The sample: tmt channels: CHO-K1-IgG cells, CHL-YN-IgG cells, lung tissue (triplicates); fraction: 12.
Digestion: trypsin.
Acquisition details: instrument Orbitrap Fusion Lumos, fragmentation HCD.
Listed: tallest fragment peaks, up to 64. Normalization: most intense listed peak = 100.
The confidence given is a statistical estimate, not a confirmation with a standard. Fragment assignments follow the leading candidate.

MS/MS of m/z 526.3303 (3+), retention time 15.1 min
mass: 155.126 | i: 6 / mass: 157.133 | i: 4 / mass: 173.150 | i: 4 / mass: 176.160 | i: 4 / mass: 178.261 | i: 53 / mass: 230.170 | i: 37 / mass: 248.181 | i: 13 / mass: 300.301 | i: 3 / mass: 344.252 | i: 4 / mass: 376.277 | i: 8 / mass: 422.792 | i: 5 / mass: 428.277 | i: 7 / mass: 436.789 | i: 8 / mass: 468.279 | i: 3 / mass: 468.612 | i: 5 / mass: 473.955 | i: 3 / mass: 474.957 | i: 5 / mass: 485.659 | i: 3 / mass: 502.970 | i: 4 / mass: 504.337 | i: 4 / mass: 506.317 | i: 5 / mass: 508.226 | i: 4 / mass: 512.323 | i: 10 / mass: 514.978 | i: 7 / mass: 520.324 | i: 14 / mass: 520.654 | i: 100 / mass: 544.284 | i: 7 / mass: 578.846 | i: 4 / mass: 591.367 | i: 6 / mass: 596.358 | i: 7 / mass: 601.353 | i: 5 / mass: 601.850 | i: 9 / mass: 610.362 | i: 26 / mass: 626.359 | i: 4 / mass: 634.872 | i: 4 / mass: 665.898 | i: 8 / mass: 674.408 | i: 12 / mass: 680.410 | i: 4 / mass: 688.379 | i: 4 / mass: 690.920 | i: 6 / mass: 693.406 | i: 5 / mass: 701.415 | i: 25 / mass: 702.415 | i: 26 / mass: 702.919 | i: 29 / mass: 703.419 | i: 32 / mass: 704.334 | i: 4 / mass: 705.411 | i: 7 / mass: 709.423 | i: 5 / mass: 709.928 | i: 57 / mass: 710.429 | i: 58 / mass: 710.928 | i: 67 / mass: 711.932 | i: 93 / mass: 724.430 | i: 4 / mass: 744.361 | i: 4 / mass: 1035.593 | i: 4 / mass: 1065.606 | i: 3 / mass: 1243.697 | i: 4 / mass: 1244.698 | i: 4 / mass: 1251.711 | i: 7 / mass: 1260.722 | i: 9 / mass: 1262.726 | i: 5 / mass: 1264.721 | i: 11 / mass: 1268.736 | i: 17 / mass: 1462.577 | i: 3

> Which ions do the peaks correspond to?
376.28 -> y1 | 504.34 -> y2 | 591.37 -> y3 | 705.41 -> y4 | 596.36 -> y6^2 | 436.79 -> b3^2 | 601.35 -> b6^2 | 688.38 -> y4-NH3 | 428.28 -> b3-NH3^2 | 520.32 -> p-H2O^3 | 520.65 -> p-NH3^3 | 230.17 -> tag ion

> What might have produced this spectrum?
(+229.16)-RK(+229.16)ENSQK(+229.16) - secure

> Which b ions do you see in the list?
b3 and b6.